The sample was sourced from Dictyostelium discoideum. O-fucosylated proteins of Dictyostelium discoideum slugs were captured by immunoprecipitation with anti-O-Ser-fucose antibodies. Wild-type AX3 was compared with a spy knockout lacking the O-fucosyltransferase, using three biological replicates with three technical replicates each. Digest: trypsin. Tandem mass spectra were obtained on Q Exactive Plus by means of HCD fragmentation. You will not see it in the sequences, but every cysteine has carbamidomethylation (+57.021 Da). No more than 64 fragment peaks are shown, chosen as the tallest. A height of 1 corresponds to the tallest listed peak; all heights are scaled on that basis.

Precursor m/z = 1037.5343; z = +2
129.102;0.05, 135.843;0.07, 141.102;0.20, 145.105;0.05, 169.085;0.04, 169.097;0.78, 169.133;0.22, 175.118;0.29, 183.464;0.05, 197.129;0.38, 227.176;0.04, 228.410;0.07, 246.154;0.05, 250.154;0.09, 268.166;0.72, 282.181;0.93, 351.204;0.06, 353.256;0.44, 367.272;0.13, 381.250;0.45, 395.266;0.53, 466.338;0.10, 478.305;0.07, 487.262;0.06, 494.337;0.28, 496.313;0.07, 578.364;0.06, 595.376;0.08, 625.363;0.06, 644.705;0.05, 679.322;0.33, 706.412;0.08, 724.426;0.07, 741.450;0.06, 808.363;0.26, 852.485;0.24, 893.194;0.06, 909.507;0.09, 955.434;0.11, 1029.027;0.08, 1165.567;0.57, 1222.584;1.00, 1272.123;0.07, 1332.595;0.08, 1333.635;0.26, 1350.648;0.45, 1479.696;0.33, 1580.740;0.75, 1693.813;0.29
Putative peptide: VPALLTEQGPLFESNTMAR
Reliability: 0.99
PTMs: none
Mass error: -1.2 ppm
Backbone bonds with an ion: 13 of 18
From protein: Glutathione S-transferase domain-containing protein (efa1G, B0G141)
Protein's organism: Dictyostelium discoideum
Observed mass: 2073.054 Da
Matched peaks: y11 at 1222.584 | int(PAL) at 282.181 | int(PA) at 169.097 | y14 at 1580.740 | b3 at 268.166 | y10 at 1165.567 | int(PALL) at 395.266 | y12 at 1350.648 | b4 at 381.250 | a4 at 353.256 | b2 at 197.129 | y6 at 679.322 | y13 at 1479.696 | y1 at 175.118 | y15 at 1693.813 | b5 at 494.337 | y7 at 808.363 | y12-17 at 1333.635 | b8 at 852.485 | a2 at 169.133 | int(PA-28) at 141.102 | y8 at 955.434 | a5 at 466.338 | b3-18 at 250.154 | b9 at 909.507 | b6 at 595.376 | p-17^2 at 1029.027 | b7-18 at 706.412 | int(PALLT) at 496.313 | b7 at 724.426 | y2 at 246.154 | int(LL) at 227.176